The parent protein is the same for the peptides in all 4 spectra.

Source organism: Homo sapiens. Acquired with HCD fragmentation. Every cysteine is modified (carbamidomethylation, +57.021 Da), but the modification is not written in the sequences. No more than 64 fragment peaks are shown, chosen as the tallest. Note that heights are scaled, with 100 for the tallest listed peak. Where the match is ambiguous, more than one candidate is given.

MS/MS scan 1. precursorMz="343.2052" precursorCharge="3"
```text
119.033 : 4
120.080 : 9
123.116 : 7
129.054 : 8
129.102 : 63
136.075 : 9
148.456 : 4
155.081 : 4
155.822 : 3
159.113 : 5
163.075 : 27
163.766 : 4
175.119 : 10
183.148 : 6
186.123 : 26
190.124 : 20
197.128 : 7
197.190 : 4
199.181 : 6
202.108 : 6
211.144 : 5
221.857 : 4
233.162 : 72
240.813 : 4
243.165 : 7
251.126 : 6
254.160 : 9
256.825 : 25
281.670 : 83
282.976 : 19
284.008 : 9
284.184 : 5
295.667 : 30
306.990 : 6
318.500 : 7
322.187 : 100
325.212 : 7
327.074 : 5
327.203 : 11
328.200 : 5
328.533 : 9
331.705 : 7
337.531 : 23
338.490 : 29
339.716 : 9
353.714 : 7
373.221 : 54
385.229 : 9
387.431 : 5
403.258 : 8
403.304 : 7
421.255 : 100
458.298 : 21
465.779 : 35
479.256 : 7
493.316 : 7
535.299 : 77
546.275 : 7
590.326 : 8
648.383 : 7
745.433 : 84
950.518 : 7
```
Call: PGKPLNVFR
Reliability: confident
Fragment matches:
175.119	y1
322.187	y2
421.255	y3
535.299	y4
648.383	y5
745.433	y6
373.221	y6++
465.779	y8++
155.081	b2
493.316	b5
353.714	b7++
590.326	b6-NH3
295.667	b6-NH3++
337.531	precursor-NH3+++
183.148	internal PL-CO
186.123	internal GK
211.144	internal PL
327.203	internal LNV
120.080	Imm-F

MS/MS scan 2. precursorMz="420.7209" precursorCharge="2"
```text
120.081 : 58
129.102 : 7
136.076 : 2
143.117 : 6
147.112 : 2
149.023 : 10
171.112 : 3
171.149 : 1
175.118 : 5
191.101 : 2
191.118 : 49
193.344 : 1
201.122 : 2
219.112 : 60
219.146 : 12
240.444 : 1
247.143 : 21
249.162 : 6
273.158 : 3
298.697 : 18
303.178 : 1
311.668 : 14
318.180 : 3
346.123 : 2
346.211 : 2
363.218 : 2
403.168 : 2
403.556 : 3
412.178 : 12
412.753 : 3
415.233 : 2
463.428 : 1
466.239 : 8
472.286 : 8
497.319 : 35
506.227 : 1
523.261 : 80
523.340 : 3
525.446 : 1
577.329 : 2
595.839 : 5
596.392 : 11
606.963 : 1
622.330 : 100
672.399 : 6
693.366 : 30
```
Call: FAVGYQR
Reliability: confident
Fragment matches:
175.118	y1
303.178	y2
466.239	y3
523.261	y4
622.330	y5
311.668	y5++
693.366	y6
219.112	b2
318.180	b3
191.118	a2
143.117	internal AV-CO
171.112	internal AV
120.081	Imm-F
136.076	Imm-Y

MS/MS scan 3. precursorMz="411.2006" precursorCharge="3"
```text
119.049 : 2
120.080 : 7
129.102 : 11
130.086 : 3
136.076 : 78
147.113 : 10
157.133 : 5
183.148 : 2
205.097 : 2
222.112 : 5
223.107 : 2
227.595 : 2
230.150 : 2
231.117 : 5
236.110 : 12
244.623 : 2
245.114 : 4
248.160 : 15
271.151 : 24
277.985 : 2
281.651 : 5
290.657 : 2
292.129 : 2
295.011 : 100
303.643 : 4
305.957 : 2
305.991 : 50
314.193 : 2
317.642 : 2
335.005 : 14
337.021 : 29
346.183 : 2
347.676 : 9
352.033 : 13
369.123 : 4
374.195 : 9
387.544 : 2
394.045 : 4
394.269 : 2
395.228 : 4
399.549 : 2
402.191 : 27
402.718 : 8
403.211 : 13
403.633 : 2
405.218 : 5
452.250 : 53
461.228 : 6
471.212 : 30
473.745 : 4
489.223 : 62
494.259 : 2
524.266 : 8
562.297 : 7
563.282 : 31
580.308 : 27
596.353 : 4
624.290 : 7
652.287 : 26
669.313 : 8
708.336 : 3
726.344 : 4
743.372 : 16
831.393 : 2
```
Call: RNMSYQGFTK
Reliability: confident
Fragment matches:
147.113	y1
248.160	y2
395.228	y3
452.250	y4
580.308	y5
290.657	y5++
743.372	y6
271.151	b2
402.191	b3
489.223	b4
245.114	b4++
652.287	b5
129.102	y1-H2O
130.086	y1-NH3
230.150	y2-H2O
562.297	y5-H2O
563.282	y5-NH3
281.651	y5-H2O++
726.344	y6-NH3
471.212	b4-H2O
236.110	b4-H2O++
317.642	b5-H2O++
374.195	a3
461.228	a4
624.290	a5
205.097	internal GF
292.129	internal YQ
120.080	Imm-F
136.076	Imm-Y

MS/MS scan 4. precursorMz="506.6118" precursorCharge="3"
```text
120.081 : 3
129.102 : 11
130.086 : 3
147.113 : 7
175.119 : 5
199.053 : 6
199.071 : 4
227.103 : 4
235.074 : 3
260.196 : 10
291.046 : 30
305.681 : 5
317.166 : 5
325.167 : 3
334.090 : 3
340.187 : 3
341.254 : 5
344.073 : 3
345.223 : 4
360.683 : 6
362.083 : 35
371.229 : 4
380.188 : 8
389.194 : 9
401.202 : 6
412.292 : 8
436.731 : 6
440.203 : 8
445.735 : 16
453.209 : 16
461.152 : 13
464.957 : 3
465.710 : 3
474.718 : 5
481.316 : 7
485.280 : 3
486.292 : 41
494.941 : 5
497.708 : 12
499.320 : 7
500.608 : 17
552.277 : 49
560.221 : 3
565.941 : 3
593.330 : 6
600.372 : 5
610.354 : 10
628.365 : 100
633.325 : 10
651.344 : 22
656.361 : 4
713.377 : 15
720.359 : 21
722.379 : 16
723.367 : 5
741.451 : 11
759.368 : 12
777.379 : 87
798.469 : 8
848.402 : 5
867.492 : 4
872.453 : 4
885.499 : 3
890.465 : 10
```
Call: KVIASELGSM(+15.99)PELK
Reliability: confident
Fragment matches:
147.113	y1
260.196	y2
486.292	y4
633.325	y5
317.166	y5++
720.359	y6
360.683	y6++
777.379	y7
389.194	y7++
890.465	y8
445.735	y8++
341.254	b3
412.292	b4
499.320	b5
628.365	b6
741.451	b7
371.229	b7++
798.469	b8
885.499	b9
129.102	y1-H2O
130.086	y1-NH3
656.361	y6-CH4SO
713.377	y7-CH4SO
759.368	y7-H2O
380.188	y7-H2O++
872.453	y8-H2O
436.731	y8-H2O++
481.316	b5-H2O
610.354	b6-H2O
305.681	b6-H2O++
867.492	b9-H2O
600.372	a6
485.280	precursor-CH4SO+++
500.608	precursor-H2O+++
227.103	internal PE
235.074	internal SM(+15.99)
340.187	internal PEL
401.202	internal IASE

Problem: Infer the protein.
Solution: Leucine--tRNA ligase, cytoplasmic (LARS1, Q9P2J5).

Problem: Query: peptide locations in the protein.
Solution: FAVGYQR (72-78), RNMSYQGFTK (332-341), KVIASELGSMPELK (970-983), PGKPLNVFR (1054-1062).

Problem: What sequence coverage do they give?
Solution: Residue count: 40 covered of 1176 total (3%).